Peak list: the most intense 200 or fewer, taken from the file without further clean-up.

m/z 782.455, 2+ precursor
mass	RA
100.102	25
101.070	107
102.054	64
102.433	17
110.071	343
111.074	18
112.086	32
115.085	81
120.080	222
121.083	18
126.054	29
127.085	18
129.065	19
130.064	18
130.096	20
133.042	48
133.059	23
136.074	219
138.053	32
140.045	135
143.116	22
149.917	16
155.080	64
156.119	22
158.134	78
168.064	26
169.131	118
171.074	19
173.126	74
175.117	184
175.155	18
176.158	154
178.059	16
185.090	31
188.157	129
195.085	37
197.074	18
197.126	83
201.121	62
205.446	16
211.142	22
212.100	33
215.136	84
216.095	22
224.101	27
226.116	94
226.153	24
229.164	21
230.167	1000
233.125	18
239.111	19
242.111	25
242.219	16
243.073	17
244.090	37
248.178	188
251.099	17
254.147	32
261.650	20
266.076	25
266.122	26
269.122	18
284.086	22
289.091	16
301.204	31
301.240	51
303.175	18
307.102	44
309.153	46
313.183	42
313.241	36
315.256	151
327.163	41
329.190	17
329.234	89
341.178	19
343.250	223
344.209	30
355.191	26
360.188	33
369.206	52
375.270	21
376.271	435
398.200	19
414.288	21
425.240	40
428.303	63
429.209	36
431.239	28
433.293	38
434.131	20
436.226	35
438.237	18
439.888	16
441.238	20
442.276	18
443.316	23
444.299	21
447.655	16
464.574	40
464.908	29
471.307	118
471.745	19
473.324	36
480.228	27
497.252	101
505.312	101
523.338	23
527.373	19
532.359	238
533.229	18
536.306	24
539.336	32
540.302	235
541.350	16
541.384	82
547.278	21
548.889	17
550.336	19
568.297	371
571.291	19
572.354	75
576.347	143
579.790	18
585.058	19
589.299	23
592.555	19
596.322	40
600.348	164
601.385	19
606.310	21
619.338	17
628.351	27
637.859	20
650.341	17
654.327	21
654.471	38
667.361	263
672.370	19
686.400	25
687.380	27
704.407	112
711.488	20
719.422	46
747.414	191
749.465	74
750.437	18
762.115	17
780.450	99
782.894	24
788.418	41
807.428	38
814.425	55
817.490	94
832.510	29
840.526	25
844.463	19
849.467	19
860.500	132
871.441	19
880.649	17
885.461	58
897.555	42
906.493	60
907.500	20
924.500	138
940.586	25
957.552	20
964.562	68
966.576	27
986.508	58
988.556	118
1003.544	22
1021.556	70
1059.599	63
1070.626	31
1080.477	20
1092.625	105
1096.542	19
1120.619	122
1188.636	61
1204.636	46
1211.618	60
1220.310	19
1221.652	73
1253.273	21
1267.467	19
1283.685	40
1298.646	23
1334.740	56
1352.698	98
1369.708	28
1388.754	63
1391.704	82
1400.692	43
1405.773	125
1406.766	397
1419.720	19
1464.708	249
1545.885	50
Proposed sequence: (tmt)-LQEFIQAEK(tmt)
Estimated probability: 99%
Modified residues: a TMT 6/10/11-plex tag on the N-terminus and a TMT 6/10/11-plex tag on K9
Intensity explained: 31%
Bonds covered: 8 of 8
Protein's organism: Nematostella vectensis
Neutral mass: 1562.895 Da
Order not fixed by the main ion series: none
Assignments: 101.070 Q immonium; 102.054 E immonium; 120.080 F immonium; 121.083 F immonium iso1; 230.167 whole tag; 313.183 internal IQA; 315.256 a1; 343.250 b1; 376.271 y1; 443.316 a2; 471.307 b2; 505.312 y2; 572.354 a3; 576.347 y3; 600.348 b3; 686.400 y4-H2O; 687.380 y4-NH3; 704.407 y4; 719.422 a4; 747.414 b4; 817.490 y5; 860.500 b5; 964.562 y6; 988.556 b6; 1059.599 b7; 1188.636 b8; 1204.636 y8-NH3; 1221.652 y8

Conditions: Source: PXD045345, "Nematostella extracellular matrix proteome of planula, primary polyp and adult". Species sampled: Nematostella vectensis. Enzyme used for proteolysis: trypsin. Mass spectrometer: Q Exactive.